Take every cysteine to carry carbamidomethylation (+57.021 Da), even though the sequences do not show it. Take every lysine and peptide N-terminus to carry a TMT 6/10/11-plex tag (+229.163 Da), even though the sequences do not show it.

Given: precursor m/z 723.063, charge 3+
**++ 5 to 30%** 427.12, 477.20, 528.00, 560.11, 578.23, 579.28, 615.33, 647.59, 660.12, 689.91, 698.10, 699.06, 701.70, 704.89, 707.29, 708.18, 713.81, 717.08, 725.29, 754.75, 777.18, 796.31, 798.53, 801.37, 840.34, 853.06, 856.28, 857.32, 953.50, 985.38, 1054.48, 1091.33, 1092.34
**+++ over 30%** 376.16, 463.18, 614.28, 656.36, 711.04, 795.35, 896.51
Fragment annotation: 376.16 y_1; 463.18 y_2; 578.23 y_3; 725.29 y_4; 856.28 y_5; 985.38 y_6; 777.18 y_11²⁺; 614.28 b_4; 840.34 b_6; 953.50 b_7; 477.20 b_7²⁺; 1054.48 b_8; 656.36 b_10²⁺; 795.35 b_12²⁺; 853.06 b_13²⁺; 896.51 b_14²⁺; 707.29 y_4-H2O; 717.08 precursor-H2O³⁺; 579.28 y_3 M+1; 615.33 b_4 M+1; 857.32 y_5 M+1
Best candidate: ALTVPELTQQ[Deamidated]MFDSK (moderate); ALTVPELTQ[Deamidated]QMFDSK (very low)
These differ only in where the modification sits.
Precursor neutral mass: 2166.167 Da

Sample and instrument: Taxonomy: Homo sapiens. Digest: trypsin. The instrument in this experiment was Orbitrap Fusion; ions were fragmented by CID. Expect fragment mass errors of up to 0.5 m/z.